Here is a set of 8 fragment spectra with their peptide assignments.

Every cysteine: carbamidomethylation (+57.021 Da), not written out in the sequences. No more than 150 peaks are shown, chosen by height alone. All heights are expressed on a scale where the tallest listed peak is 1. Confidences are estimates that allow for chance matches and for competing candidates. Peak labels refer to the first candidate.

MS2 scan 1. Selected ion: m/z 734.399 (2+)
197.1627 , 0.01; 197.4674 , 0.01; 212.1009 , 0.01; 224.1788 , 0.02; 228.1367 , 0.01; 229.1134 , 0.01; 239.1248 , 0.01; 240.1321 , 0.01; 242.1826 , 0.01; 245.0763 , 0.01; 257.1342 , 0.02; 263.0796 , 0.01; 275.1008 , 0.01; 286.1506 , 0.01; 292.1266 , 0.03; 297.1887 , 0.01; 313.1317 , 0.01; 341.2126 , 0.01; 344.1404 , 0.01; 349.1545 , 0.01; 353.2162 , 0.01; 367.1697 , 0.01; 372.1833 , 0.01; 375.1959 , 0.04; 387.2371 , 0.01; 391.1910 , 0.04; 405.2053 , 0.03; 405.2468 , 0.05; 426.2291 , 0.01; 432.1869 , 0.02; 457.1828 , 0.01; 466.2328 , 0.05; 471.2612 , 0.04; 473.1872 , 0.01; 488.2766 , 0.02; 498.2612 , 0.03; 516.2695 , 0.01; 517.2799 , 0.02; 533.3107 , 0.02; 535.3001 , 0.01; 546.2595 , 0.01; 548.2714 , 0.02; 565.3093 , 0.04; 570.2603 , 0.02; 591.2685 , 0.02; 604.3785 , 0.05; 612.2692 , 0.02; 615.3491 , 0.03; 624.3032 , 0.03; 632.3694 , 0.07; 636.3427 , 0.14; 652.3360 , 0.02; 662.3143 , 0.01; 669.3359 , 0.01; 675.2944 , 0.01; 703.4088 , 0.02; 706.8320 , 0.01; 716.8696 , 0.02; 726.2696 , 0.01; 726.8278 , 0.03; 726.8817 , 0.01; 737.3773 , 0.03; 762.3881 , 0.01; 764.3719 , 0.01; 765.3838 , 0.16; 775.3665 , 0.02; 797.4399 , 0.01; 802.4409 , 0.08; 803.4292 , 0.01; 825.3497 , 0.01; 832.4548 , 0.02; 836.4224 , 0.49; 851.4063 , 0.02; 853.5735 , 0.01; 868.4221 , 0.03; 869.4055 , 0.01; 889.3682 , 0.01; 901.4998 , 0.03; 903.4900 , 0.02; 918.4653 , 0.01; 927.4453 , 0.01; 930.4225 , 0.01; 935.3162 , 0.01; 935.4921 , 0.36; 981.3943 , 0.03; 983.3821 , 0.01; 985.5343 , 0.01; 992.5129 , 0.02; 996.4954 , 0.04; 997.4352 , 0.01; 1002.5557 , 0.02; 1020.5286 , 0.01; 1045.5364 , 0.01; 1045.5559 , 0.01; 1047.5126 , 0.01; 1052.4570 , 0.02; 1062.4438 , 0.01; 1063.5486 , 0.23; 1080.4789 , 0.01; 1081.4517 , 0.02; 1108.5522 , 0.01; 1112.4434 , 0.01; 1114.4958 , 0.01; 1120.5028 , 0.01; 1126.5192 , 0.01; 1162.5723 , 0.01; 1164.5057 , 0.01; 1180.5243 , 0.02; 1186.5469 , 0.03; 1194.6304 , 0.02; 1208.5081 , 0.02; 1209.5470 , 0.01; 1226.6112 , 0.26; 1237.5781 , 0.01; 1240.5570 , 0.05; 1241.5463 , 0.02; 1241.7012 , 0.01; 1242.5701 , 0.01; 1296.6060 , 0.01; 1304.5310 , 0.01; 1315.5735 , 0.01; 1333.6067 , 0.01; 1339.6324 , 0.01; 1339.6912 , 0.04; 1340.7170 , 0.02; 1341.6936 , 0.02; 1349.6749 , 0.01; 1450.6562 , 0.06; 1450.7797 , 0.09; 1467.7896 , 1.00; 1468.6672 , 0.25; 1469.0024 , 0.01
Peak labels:
precursor	1467.7896
y7	836.4224
y8	935.4921
y10	1226.6112
y9	1063.5486
y6	765.3838
y5	636.3427
b5	632.3694
y3	466.2328
b3	405.2468
a5	604.3785
y4	565.3093
y11	1339.6912
b5-NH3	615.3491
internal YQ	292.1266
b6	703.4088
b9	1002.5557
b7	832.4548
b8	903.4900
b4	533.3107
y2-NH3	286.1506
y9-H2O	1045.5364
b3-H2O	387.2371
b2	242.1826
y8-NH3	918.4653
b9-NH3	985.5343
Best hit: KLYQVAEAVYQR
Probability: 0.99

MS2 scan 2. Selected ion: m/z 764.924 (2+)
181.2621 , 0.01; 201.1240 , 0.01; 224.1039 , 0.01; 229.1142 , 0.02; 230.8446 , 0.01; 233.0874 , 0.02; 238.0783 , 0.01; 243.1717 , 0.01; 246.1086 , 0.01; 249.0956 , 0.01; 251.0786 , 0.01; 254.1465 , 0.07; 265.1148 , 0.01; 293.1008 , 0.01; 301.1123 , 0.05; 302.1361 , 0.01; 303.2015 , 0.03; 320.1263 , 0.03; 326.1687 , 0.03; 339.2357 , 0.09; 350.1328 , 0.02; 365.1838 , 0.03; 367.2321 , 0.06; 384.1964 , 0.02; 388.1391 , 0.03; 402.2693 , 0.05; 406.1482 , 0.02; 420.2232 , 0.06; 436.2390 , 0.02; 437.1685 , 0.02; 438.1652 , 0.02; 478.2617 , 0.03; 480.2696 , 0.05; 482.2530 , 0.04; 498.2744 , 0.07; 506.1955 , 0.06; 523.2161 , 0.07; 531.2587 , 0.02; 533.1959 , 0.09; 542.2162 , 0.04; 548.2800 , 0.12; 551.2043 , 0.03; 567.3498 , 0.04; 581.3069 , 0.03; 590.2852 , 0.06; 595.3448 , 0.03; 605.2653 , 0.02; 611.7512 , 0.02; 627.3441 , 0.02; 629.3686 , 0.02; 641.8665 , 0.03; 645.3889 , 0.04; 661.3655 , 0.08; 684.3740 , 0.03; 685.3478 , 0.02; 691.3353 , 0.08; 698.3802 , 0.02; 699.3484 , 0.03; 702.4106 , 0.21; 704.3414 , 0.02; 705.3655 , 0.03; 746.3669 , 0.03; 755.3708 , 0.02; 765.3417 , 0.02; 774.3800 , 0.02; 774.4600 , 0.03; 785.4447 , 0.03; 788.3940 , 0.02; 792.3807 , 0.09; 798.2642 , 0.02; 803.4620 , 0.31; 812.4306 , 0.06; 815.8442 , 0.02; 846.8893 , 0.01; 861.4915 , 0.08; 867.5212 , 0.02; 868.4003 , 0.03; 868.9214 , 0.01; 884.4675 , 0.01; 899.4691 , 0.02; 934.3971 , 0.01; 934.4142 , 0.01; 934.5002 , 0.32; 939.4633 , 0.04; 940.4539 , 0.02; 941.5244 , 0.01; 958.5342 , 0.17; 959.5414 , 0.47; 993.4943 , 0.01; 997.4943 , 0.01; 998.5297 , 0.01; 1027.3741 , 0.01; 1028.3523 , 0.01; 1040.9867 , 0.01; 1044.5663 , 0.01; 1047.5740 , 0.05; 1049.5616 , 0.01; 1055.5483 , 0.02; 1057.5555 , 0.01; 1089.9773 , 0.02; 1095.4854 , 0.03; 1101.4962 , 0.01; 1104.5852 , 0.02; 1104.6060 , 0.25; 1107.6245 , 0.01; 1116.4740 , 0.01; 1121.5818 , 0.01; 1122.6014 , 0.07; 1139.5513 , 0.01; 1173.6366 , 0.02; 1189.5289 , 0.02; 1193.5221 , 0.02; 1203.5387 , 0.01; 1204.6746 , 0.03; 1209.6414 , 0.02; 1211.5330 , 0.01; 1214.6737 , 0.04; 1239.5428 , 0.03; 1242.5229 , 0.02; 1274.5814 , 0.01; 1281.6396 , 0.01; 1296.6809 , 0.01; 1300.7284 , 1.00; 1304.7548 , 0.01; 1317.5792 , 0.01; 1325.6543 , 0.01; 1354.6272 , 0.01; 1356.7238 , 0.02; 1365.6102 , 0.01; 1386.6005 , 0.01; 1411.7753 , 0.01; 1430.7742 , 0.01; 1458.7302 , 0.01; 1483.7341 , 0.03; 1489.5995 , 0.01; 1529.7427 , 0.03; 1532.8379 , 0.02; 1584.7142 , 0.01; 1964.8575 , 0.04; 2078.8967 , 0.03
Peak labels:
y14	1300.7284
y10	934.5002
y9	803.4620
y12	1104.6060
y8	702.4106
internal PVG	254.1465
internal PVGLM	498.2744
internal PVGL	367.2321
y11	1047.5740
y4	402.2693
y7	645.3889
b5	482.2530
a6	567.3498
y9-H2O	785.4447
b6	595.3448
y14-H2O 2+	641.8665
b3	326.1687
y3	303.2015
b2	229.1142
b9	884.4675
a2	201.1240
y15-H2O	1411.7753
internal TGS	246.1086
Best hit: VEPVGLMTGSGVVGVK
Probability: 0.99

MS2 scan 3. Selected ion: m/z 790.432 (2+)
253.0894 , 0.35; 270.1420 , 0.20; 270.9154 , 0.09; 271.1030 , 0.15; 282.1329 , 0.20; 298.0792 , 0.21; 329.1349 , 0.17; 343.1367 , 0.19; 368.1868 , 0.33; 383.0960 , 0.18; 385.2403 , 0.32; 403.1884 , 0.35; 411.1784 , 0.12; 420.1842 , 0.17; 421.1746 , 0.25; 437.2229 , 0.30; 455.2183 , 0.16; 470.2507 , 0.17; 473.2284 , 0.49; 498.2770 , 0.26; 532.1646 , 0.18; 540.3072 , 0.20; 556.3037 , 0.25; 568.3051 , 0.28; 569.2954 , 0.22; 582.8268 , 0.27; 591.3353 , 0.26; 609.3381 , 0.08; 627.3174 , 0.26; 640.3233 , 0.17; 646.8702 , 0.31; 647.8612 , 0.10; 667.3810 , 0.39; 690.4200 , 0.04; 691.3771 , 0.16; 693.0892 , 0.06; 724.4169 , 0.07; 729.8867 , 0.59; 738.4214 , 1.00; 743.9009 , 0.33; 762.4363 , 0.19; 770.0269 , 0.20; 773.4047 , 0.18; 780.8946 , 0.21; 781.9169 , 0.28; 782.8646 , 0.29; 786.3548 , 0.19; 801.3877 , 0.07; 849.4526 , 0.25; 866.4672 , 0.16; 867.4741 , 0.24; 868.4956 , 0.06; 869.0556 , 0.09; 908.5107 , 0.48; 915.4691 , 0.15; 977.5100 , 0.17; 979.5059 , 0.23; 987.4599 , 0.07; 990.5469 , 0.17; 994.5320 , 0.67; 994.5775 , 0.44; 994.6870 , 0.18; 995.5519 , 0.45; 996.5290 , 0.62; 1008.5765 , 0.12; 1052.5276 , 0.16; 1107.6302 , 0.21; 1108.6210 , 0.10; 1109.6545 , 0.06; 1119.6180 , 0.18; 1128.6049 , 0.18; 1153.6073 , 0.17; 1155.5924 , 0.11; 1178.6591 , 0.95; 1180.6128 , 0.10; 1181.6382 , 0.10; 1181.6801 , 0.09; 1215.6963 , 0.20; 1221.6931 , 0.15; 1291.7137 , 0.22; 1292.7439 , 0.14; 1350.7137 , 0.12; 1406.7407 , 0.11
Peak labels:
y6	738.4214
y10	1178.6591
y8	994.5320
b5	473.2284
y5	667.3810
internal SLAL	385.2403
precursor-NH3 2+	781.9169
b6-H2O	568.3051
y7-NH3	849.4526
y11	1291.7137
b6-NH3	569.2954
y9	1107.6302
y8-NH3	977.5100
b5-H2O	455.2183
y7	866.4672
b3-H2O	271.1030
y13-H2O 2+	724.4169
Best hit: NSSLALQQAHLLER
Probability: 0.90

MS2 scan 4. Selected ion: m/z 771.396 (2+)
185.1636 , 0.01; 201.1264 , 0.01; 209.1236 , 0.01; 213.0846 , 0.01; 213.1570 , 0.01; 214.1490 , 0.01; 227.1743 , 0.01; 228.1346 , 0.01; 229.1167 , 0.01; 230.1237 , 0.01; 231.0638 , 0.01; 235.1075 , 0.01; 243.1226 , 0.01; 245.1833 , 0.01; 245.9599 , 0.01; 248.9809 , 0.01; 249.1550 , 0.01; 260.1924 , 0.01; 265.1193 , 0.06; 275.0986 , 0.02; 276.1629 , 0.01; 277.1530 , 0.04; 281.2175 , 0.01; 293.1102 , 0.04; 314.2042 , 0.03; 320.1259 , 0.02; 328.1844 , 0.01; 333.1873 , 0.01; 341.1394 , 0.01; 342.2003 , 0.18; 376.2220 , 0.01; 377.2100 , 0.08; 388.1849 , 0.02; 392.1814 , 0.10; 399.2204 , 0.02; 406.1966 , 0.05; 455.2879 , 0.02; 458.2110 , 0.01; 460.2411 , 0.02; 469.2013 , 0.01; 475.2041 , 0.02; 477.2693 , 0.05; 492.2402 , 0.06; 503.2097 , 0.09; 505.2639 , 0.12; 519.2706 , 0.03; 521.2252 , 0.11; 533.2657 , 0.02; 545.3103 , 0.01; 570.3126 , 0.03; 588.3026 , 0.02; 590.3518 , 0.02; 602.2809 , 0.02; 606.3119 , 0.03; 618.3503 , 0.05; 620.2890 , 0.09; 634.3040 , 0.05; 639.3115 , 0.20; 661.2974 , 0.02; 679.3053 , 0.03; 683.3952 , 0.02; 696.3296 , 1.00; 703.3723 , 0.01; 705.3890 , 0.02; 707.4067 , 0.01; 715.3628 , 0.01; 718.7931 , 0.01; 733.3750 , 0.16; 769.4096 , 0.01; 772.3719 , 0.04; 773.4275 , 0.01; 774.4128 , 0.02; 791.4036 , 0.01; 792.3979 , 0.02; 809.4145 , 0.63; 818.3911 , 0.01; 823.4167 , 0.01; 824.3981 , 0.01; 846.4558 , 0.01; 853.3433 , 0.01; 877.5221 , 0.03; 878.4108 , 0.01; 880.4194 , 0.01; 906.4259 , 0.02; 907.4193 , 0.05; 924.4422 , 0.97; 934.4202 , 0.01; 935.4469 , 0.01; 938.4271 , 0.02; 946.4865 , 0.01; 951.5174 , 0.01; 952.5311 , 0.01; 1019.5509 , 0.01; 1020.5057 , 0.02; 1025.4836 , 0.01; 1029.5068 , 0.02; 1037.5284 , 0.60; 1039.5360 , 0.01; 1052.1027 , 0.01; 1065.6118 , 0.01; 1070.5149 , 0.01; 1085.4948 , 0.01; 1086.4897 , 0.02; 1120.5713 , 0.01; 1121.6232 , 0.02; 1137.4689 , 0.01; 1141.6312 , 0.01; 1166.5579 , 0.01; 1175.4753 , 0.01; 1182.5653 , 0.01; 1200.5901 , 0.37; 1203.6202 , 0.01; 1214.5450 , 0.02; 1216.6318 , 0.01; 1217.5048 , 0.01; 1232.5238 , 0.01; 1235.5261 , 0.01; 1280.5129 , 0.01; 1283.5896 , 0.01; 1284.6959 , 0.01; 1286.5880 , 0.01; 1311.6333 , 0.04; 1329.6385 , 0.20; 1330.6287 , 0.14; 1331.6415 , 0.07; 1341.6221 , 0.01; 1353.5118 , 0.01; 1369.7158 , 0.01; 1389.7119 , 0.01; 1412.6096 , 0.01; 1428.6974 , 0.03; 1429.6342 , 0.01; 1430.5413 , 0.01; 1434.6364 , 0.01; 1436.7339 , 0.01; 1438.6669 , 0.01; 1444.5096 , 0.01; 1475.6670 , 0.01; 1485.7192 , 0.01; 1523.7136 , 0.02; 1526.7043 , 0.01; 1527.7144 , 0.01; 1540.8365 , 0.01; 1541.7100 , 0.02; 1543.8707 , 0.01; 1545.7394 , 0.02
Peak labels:
y6	696.3296
y8	924.4422
y7	809.4145
y9	1037.5284
y10	1200.5901
y5	639.3115
y11	1329.6385
b3	342.2003
b6	733.3750
b4	505.2639
internal EYLD	521.2252
internal VEY	392.1814
y3	377.2100
internal EY-CO	265.1193
y4	492.2402
b5	618.3503
a4	477.2693
internal EYL	406.1966
y8-NH3	907.4193
internal EY	293.1102
y11-H2O	1311.6333
internal YL	277.1530
y9 2+	519.2706
y6-NH3	679.3053
a3	314.2042
y12	1428.6974
a5	590.3518
internal EYL-H2O	388.1849
y7-NH3	792.3979
internal LDIG	399.2204
y9-NH3	1020.5057
internal GFD	320.1259
y8-H2O	906.4259
internal VE	229.1167
b6-H2O	715.3628
b7	846.4558
b2	213.1570
y7-H2O	791.4036
a2	185.1636
y2	276.1629
y10-H2O	1182.5653
Best hit: IVEYLDIGFDTTR
Probability: 0.99

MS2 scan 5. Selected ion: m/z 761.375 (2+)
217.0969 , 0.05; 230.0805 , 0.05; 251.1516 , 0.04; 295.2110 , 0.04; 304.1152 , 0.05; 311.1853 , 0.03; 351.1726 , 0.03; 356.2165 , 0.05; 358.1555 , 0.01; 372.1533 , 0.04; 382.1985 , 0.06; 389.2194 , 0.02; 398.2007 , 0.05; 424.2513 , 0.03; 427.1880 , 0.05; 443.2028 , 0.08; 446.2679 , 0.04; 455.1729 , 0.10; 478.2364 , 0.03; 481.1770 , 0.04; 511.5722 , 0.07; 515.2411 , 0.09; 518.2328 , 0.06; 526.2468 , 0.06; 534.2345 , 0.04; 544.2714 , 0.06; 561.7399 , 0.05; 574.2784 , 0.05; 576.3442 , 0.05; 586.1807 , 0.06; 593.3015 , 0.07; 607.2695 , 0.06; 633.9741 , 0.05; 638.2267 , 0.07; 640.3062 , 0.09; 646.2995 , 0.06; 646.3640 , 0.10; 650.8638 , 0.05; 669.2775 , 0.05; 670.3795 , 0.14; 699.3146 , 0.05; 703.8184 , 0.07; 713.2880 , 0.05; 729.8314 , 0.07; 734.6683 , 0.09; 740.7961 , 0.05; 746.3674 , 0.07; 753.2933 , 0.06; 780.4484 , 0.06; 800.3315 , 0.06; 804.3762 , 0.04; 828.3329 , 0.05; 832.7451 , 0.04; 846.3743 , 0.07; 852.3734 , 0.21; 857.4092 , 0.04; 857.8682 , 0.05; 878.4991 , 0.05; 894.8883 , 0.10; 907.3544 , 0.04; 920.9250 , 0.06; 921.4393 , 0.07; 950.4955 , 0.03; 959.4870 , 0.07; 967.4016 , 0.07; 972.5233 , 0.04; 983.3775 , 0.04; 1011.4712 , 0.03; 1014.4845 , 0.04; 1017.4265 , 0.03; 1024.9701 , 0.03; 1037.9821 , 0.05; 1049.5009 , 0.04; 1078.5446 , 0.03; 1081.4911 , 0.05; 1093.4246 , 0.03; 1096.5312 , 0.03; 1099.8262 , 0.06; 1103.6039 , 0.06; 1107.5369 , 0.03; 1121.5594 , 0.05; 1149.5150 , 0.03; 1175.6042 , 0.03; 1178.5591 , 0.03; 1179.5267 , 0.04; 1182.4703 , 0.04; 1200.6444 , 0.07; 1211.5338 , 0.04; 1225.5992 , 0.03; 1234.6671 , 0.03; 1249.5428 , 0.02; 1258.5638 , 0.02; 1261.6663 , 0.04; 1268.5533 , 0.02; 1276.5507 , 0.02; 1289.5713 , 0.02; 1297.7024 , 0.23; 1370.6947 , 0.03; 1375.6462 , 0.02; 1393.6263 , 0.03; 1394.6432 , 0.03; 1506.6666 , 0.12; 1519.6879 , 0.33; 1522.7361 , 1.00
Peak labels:
y7	852.3734
b6	670.3795
y5	640.3062
y8	967.4016
y4	526.2468
b3-H2O	295.2110
y12	1393.6263
b4-H2O	424.2513
b12	1375.6462
Best hit: KALELDPDNDTYK
Probability: 0.90

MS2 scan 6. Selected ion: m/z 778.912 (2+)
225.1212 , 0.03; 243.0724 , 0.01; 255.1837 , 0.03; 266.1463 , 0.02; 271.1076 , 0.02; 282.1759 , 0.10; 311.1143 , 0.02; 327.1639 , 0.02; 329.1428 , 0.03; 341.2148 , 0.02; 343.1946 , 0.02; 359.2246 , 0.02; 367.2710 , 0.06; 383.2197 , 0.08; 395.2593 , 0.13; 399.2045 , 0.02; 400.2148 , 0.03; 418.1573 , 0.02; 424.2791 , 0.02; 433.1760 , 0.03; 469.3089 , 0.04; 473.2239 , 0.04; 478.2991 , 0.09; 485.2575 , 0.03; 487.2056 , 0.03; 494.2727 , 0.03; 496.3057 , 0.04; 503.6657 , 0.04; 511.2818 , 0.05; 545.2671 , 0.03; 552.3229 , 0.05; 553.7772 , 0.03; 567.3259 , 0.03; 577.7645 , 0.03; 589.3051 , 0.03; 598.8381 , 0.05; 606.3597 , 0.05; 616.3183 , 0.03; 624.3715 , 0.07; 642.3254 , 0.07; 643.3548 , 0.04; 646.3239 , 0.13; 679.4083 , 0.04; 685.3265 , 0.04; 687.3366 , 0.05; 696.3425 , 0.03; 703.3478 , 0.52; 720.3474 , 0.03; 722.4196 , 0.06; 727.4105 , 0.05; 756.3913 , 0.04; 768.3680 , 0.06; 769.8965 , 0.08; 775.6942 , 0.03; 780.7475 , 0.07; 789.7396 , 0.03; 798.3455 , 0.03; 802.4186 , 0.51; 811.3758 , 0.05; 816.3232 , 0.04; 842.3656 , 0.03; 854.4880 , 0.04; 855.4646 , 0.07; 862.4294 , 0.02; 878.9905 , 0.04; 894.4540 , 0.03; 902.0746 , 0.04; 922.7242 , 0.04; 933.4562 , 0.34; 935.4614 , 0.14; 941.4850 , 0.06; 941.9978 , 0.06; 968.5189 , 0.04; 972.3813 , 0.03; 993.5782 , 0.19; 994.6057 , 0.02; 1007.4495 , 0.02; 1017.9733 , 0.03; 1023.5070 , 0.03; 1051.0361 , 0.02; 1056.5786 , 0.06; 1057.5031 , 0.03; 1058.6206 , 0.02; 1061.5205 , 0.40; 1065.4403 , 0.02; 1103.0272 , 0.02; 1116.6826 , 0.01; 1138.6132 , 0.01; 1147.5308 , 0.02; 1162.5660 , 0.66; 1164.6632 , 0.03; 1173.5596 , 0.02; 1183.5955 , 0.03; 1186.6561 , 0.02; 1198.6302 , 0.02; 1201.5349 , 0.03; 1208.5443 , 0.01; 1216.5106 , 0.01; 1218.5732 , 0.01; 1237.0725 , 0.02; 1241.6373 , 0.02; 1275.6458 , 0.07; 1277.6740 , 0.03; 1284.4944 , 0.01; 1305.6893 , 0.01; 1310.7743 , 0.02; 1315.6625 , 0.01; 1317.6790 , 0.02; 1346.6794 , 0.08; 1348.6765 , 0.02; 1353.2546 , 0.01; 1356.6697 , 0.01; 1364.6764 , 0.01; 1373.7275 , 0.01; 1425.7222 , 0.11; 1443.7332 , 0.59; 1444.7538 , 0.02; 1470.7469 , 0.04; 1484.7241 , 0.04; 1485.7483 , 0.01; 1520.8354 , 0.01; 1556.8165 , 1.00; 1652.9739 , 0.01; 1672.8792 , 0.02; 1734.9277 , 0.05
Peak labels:
precursor	1556.8165
y10	1162.5660
y13	1443.7332
y6	703.3478
y7	802.4186
y9	1061.5205
y8	933.4562
y5	646.3239
b4	395.2593
y13-H2O	1425.7222
b3	282.1759
b5-H2O	478.2991
precursor-H2O 2+	769.8965
y12	1346.6794
y11	1275.6458
internal PAITQM	642.3254
b6	624.3715
a4	367.2710
internal PAITQ	511.2818
b6-H2O	606.3597
y6-H2O	685.3265
b8	854.4880
b5	496.3057
b10	968.5189
y4	589.3051
b9-NH3	894.4540
internal ITQ	343.1946
b13-H2O	1364.6764
Best hit: LPAITQMVGGLWDR
Probability: 0.99

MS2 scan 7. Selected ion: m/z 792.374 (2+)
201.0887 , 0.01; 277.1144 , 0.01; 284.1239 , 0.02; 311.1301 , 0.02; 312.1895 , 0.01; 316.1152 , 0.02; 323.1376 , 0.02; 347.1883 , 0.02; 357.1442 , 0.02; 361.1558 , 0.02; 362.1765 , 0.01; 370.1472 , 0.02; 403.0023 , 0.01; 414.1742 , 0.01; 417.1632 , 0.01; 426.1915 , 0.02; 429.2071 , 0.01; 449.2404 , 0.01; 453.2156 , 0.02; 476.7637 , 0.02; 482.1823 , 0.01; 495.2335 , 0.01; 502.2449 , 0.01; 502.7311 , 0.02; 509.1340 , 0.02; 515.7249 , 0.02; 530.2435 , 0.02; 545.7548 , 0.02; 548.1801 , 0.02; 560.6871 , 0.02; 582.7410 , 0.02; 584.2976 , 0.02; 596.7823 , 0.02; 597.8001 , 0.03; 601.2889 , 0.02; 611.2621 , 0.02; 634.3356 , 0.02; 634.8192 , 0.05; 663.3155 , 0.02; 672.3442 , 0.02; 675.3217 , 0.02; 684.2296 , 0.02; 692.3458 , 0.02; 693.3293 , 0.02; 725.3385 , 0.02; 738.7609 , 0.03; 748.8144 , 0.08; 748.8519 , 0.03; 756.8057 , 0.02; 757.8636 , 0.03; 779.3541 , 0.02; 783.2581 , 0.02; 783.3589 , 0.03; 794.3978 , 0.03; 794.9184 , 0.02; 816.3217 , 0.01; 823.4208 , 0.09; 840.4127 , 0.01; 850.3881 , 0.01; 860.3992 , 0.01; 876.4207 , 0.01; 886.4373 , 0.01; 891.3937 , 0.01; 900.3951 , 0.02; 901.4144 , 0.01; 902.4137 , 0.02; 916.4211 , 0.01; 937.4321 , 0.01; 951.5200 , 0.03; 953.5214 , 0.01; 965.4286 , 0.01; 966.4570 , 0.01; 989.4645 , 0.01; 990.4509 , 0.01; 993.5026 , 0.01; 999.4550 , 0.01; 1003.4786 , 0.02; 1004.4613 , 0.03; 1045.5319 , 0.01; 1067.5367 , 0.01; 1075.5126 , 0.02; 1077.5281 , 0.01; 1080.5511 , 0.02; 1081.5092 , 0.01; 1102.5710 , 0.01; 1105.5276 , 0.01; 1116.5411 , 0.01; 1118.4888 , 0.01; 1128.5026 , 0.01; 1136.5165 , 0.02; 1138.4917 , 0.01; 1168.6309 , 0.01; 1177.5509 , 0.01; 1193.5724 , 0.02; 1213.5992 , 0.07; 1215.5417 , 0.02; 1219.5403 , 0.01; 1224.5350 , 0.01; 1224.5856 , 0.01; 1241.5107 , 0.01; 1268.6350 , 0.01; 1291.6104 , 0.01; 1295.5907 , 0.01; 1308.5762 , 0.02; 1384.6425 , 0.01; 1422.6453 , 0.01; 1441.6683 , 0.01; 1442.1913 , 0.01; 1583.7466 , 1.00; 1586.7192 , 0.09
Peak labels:
precursor	1583.7466
y7	823.4208
y11 2+	634.8192
precursor-H2O 2+	783.3589
y8	951.5200
y9	1080.5511
y10 2+	584.2976
y3	347.1883
y12 2+	692.3458
b3	316.1152
b12	1308.5762
b10	1136.5165
b2	201.0887
b8	860.3992
b9 2+	495.2335
b10-H2O	1118.4888
b4	417.1632
b11-H2O	1219.5403
y11	1268.6350
Best hit: AEDTSEKVEFTAEK
Probability: 0.90

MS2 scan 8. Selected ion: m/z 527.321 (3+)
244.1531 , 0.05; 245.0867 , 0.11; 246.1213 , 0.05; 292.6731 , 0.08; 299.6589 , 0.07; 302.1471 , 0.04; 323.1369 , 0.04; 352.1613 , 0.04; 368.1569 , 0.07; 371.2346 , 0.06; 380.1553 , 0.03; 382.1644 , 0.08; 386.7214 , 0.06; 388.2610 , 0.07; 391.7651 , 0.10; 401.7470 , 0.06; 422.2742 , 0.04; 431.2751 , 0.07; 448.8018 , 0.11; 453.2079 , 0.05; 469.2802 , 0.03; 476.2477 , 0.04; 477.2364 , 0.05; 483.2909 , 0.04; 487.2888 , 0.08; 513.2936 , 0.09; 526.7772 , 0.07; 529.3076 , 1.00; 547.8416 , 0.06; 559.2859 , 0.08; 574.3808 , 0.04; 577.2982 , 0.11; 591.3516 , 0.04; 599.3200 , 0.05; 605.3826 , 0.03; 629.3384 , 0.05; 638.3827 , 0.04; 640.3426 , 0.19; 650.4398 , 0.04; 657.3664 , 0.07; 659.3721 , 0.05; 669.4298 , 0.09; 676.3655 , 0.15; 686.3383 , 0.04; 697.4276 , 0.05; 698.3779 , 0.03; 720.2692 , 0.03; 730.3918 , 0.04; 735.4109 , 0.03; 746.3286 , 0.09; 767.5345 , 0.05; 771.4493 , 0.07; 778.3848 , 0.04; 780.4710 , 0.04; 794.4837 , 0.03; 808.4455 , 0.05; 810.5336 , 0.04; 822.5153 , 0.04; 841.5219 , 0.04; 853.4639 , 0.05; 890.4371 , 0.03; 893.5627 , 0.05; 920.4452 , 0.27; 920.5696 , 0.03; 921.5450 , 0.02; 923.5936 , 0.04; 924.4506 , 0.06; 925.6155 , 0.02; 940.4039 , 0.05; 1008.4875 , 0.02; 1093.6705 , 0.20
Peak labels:
y5	529.3076
y10	1093.6705
y6-NH3	640.3426
a6	669.4298
b5 2+	292.6731
b4	487.2888
y6	657.3664
b6	697.4276
y3-NH3	302.1471
b8	923.5936
b4-H2O	469.2802
Best hit: KTEKPLILQPLGSR
Probability: 0.90

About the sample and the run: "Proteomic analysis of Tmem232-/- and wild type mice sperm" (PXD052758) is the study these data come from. The sample under study is from Mus musculus. The protease here was trypsin. The experiment used timsTOF Pro as its mass spectrometer. Note that fragments of known charge are reported as if singly charged.